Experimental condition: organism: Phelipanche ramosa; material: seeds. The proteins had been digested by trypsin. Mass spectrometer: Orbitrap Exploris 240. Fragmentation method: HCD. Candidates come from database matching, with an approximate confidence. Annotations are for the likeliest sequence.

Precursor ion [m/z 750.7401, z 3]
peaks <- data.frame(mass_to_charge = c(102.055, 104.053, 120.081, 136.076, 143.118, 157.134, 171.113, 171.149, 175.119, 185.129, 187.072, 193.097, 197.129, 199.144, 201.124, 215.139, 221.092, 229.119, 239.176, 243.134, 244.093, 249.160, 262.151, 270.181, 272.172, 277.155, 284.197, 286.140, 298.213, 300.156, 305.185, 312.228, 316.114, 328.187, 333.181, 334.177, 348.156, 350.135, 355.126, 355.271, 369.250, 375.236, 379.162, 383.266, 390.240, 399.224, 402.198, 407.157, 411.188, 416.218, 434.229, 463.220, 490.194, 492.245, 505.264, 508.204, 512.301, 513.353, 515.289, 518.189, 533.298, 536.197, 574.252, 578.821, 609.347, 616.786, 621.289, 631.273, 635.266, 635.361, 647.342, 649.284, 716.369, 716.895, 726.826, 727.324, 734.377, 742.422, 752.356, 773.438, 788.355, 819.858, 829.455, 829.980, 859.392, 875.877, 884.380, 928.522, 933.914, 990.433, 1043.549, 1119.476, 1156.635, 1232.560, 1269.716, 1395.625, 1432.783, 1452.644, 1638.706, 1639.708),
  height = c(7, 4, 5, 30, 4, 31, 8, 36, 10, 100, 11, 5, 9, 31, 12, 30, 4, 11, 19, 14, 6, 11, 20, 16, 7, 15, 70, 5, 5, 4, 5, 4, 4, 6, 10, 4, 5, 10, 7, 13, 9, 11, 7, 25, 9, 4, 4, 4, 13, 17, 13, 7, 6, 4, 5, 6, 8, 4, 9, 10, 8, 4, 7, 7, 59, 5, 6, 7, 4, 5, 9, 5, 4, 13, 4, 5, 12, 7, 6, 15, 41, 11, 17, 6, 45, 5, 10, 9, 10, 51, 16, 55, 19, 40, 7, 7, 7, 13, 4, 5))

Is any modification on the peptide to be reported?
No, none to report.

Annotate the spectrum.
| m/z | ion |
|---|---|
| 215.14 | a2 |
| 136.08 | immonium Y |
| 1156.64 | y11 |
| 829.46 | y8 |
| 1043.55 | y10 |
| 773.44 | y14++ |
| 243.13 | b2 |
| 411.19 | b4-H2O |
| 716.90 | y13++ |
| 175.12 | y1 |
| 928.52 | y9 |
| 1432.78 | y13 |
| 1269.72 | y12 |
| 742.42 | y7 |
| 578.82 | y11++ |
| 102.06 | a1 |
| 574.25 | b5-H2O |
| 272.17 | y2 |
| 829.98 | y15++ |
| 635.36 | y12++ |
| 513.35 | y4 |

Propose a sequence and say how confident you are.
ELADYIIYIIDVSGGDKIPR
Assignment confidence: near certain

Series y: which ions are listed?
y1, y2, y4, y7, y8, y9, y10, y11, y12, y13, y14 and y15.

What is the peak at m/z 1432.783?
mz=1432.783; ion=y13; description=the last 13 residues (YIIDVSGGDKIPR), charge 1+